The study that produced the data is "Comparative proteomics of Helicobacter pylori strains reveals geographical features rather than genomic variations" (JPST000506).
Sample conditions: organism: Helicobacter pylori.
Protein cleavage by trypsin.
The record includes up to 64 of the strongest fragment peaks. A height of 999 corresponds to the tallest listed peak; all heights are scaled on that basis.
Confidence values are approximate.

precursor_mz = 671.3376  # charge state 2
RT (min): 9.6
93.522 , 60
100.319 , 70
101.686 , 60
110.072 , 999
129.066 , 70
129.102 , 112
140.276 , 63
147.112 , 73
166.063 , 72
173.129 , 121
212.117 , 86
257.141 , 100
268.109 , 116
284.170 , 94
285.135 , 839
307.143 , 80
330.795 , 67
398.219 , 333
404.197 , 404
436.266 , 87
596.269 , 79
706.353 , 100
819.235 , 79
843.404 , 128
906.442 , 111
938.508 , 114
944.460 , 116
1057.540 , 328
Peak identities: 147.112 -> y1+ +K | 284.170 -> y2+ +H | 706.353 -> y6+ | 843.404 -> y7+ +H | 944.460 -> y8+ +T | 1057.540 -> y9+ +L | 285.135 -> b2+ +FH | 398.219 -> b3+ +L | 129.102 -> y1-H2O+ | 257.141 -> a2+ | 110.072 -> immonium H
Proposed sequence: FHLTHSFSTHK (prob. 0.99)
Molecular formula: C62H88N18O16
Explained intensity: 65%
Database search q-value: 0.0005
Protein: Uncharacterized protein HP_0396 (HP_0396, O25157)
Position in protein: 603-613